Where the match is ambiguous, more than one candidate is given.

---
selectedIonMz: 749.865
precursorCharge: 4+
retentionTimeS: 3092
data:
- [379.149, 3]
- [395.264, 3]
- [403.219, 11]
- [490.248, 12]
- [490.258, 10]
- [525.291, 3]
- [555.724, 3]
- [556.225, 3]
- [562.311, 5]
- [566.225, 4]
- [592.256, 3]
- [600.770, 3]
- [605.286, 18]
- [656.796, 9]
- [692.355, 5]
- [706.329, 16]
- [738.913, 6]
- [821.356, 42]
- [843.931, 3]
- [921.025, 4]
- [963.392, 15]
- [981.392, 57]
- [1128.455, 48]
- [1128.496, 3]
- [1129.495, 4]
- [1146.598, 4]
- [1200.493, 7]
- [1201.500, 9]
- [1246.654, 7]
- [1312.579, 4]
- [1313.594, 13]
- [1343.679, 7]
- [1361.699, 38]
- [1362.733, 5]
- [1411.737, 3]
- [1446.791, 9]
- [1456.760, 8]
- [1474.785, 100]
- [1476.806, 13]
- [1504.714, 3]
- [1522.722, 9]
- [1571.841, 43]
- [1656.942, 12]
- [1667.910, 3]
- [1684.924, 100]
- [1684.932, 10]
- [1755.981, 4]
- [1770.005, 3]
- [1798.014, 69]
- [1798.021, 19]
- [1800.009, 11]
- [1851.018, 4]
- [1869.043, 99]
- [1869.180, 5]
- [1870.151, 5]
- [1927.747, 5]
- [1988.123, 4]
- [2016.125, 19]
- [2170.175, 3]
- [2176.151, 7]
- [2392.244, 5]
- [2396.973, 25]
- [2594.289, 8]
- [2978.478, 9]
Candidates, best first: {"TDHQPIKEGALGNIPIIAFC[Carbamidomethyl]DTDSPMR": "fairly confident"}
Modifications: carbamidomethylation on C20
Chemical formula: C129H206N36O42S2
Monoisotopic mass: 2995.4532 Da
Share of listed intensity explained: 77%
Backbone bonds with an ion: 12 of 26
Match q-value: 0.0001
Order not fixed by the main ion series: T1-N13, P25-R27
Identified fragments: 379.149 = int(AFC[Carbamidomethyl]), 403.219 = y3, 490.248 = y4, 555.724 = y9-H2O++, 556.225 = y9-NH3++, 562.311 = b16+++, 605.286 = y5, 656.796 = y11++, 706.329 = y6, 821.356 = y7, 981.392 = y8, 1128.455 = y9, 1312.579 = y11, 1343.679 = b13-H2O, 1361.699 = b13, 1446.791 = a14, 1456.760 = b14-H2O, 1474.785 = b14, 1504.714 = y13-H2O, 1522.722 = y13, 1571.841 = b15, 1667.910 = b16-NH3, 1684.924 = b16, 1770.005 = a17, 1798.014 = b17, 1851.018 = b18-H2O, 1869.043 = b18, 1988.123 = a19, 2016.125 = b19, 2176.151 = b20, 2392.244 = b22, 2594.289 = b24

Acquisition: organism=Arabidopsis thaliana. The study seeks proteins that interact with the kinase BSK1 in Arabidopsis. Sample conditions: material: seedlings; time: 10 days; extract: anti-GFP immunoprecipitation. The proteins underwent trypsin digestion. The instrument in this experiment was timsTOF Pro; ions were fragmented by CID.